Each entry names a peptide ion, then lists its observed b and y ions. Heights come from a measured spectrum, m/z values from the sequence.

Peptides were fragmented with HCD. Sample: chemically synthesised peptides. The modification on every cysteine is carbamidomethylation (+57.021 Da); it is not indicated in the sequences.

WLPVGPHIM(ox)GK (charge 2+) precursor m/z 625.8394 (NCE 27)
  mz=147.113 int=1 y1
  mz=204.134 int=1 y2
  mz=300.171 int=14 b2
  mz=351.170 int=1 y3
  mz=378.197 int=3 y7++
  mz=397.223 int=1 b3
  mz=427.731 int=1 y8++
  mz=464.254 int=1 y4
  mz=476.258 int=100 y9++
  mz=496.292 int=1 b4
  mz=532.800 int=5 y10++
  mz=553.313 int=1 b5
  mz=698.365 int=4 y6
  mz=755.387 int=12 y7
  mz=854.455 int=3 y8
  mz=951.508 int=43 y9
  mz=1047.544 int=1 b9
  mz=1064.592 int=1 y10

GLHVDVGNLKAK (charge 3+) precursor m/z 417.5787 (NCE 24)
  mz=147.113 int=30 y1
  mz=171.113 int=19 b2
  mz=218.150 int=25 y2
  mz=230.168 int=8 y4++
  mz=261.637 int=9 b5++
  mz=287.190 int=17 y5++
  mz=308.172 int=56 b3
  mz=311.171 int=5 b6++
  mz=315.700 int=31 y6++
  mz=339.682 int=9 b7++
  mz=346.245 int=37 y3
  mz=365.235 int=75 y7++
  mz=407.240 int=16 b4
  mz=422.748 int=19 y8++
  mz=459.329 int=51 y4
  mz=472.282 int=65 y9++
  mz=517.293 int=3 b10++
  mz=522.267 int=100 b5
  mz=540.812 int=92 y10++
  mz=552.812 int=9 b11++
  mz=573.372 int=31 y5
  mz=621.336 int=26 b6
  mz=630.393 int=51 y6
  mz=678.357 int=28 b7
  mz=729.462 int=9 y7
  mz=792.400 int=21 b8
  mz=844.489 int=13 y8
  mz=905.484 int=7 b9

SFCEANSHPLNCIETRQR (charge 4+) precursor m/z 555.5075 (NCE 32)
  mz=175.119 int=4 y1
  mz=235.108 int=11 b2
  mz=280.667 int=7 y4++
  mz=303.178 int=1 y2
  mz=395.138 int=3 b3
  mz=429.559 int=6 y10+++
  mz=475.246 int=4 y11+++
  mz=481.745 int=2 y7++
  mz=504.256 int=3 y12+++
  mz=538.767 int=6 y8++
  mz=542.271 int=6 y13+++
  mz=560.326 int=1 y4
  mz=565.950 int=26 y14+++
  mz=595.309 int=5 y9++
  mz=608.964 int=22 y15+++
  mz=643.835 int=100 y10++
  mz=662.307 int=69 y16+++
  mz=689.369 int=2 y5
  mz=711.330 int=2 y17+++
  mz=712.365 int=19 y11++
  mz=755.881 int=18 y12++
  mz=812.902 int=19 y13++
  mz=848.421 int=32 y14++
  mz=912.942 int=5 y15++

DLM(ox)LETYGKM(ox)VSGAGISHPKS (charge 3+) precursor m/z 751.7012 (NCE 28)
  mz=106.050 int=12 y1
  mz=229.118 int=31 b2
  mz=234.145 int=4 y2
  mz=331.198 int=59 y3
  mz=363.201 int=7 y7++
  mz=376.154 int=78 b3
  mz=427.230 int=10 y9++
  mz=468.257 int=7 y4
  mz=470.746 int=15 y10++
  mz=489.238 int=22 b4
  mz=534.258 int=4 b9++
  mz=555.289 int=23 y5
  mz=607.775 int=22 b10++
  mz=618.280 int=17 b5
  mz=657.309 int=5 b11++
  mz=657.845 int=8 y13++
  mz=668.373 int=8 y6
  mz=686.356 int=25 y14++
  mz=700.825 int=5 b12++
  mz=725.394 int=57 y7
  mz=767.888 int=22 y15++
  mz=796.431 int=13 y8
  mz=818.412 int=48 y16++
  mz=853.453 int=51 y9
  mz=882.391 int=6 b7
  mz=882.933 int=31 y17++
  mz=939.475 int=48 y18++
  mz=940.485 int=100 y10
  mz=1012.993 int=10 y19++
  mz=1039.553 int=15 y11

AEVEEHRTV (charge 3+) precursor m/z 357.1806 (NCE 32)
  mz=110.071 int=19 imm(H)
  mz=118.086 int=3 y1
  mz=201.087 int=19 b2
  mz=219.134 int=7 y2
  mz=256.651 int=23 y4++
  mz=321.172 int=7 y5++
  mz=375.235 int=40 y3
  mz=385.693 int=20 y6++
  mz=435.227 int=12 y7++
  mz=499.749 int=1 y8++
  mz=512.294 int=100 y4
  mz=641.337 int=74 y5
  mz=770.379 int=94 y6
  mz=869.448 int=4 y7

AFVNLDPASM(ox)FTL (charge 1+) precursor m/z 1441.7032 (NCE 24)
  mz=219.113 int=1 b2
  mz=318.181 int=1 b3
  mz=432.224 int=1 b4
  mz=527.253 int=1 y4
  mz=545.308 int=3 b5
  mz=614.285 int=2 y5
  mz=660.335 int=7 b6
  mz=685.323 int=1 y6
  mz=757.388 int=1 b7
  mz=782.375 int=100 y7
  mz=828.425 int=14 b8
  mz=897.402 int=19 y8
  mz=915.457 int=9 b9
  mz=1010.486 int=4 y9
  mz=1062.492 int=14 b10
  mz=1124.529 int=10 y10
  mz=1209.561 int=19 b11
  mz=1223.598 int=5 y11
  mz=1310.609 int=15 b12

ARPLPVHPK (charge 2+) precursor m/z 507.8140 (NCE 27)
  mz=147.113 int=23 y1
  mz=228.146 int=8 b2
  mz=244.166 int=69 y2
  mz=386.235 int=18 b7++
  mz=634.404 int=9 b6
  mz=771.462 int=100 b7
  mz=787.482 int=8 y7

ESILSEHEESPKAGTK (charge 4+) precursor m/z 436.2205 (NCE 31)
  mz=147.113 int=8 y1
  mz=217.082 int=7 b2
  mz=248.160 int=1 y2
  mz=301.187 int=7 y6++
  mz=305.182 int=3 y3
  mz=344.703 int=6 y7++
  mz=361.852 int=20 y10+++
  mz=376.219 int=10 y4
  mz=404.867 int=6 y11+++
  mz=409.224 int=4 y8++
  mz=433.877 int=100 y12+++
  mz=471.572 int=62 y13+++
  mz=473.746 int=5 y9++
  mz=504.314 int=2 y5
  mz=509.267 int=2 y14+++
  mz=542.275 int=39 y10++
  mz=601.367 int=7 y6
  mz=606.796 int=11 y11++
  mz=650.312 int=45 y12++
  mz=688.399 int=3 y7
  mz=706.854 int=18 y13++
  mz=817.441 int=6 y8
  mz=946.484 int=5 y9

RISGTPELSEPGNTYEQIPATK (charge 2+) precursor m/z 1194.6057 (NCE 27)
  mz=248.160 int=9 y2
  mz=319.198 int=2 y3
  mz=416.250 int=100 y4
  mz=515.294 int=7 b5
  mz=529.334 int=6 y5
  mz=657.393 int=5 y6
  mz=720.360 int=4 b14++
  mz=741.389 int=6 b7
  mz=786.436 int=3 y7
  mz=801.892 int=1 b15++
  mz=854.473 int=7 b8
  mz=866.413 int=3 b16++
  mz=930.442 int=9 b17++
  mz=941.505 int=5 b9
  mz=949.499 int=2 y8
  mz=986.984 int=9 b18++
  mz=1035.510 int=1 b19++
  mz=1050.547 int=2 y9
  mz=1070.548 int=39 b10
  mz=1121.553 int=1 b21++
  mz=1224.622 int=1 b12
  mz=1318.664 int=13 y12
  mz=1338.665 int=4 b13
  mz=1439.713 int=4 b14
  mz=1534.738 int=1 y14
  mz=1602.776 int=3 b15
  mz=1647.822 int=2 y15
  mz=1731.818 int=5 b16
  mz=1859.877 int=5 b17
  mz=1972.961 int=28 b18